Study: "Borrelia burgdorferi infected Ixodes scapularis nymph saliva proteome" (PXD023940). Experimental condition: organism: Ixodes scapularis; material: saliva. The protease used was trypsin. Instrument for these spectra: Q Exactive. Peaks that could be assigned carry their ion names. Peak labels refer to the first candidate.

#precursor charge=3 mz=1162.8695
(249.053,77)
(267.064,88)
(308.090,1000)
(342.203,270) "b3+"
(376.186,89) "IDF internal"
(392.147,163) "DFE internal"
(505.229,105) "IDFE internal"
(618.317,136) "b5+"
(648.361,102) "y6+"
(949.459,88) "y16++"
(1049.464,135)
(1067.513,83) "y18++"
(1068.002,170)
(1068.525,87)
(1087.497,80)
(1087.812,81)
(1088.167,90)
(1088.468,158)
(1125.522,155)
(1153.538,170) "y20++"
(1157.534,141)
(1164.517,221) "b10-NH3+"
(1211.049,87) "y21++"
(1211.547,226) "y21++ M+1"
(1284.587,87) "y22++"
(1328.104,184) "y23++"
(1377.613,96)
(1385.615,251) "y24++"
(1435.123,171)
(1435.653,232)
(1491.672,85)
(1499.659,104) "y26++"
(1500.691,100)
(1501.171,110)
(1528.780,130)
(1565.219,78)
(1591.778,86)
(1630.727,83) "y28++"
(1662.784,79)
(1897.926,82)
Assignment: IIDFEVDSFN[Deamidated]GDHVHVGEHEFNYHSTEALK, probable, 90%
Modifications: deamidation on N10; Calculated monoisotopic mass: 3485.5800 Da; Error: +1.9 ppm; Intensity explained: 41%; Bond coverage: 12 of 29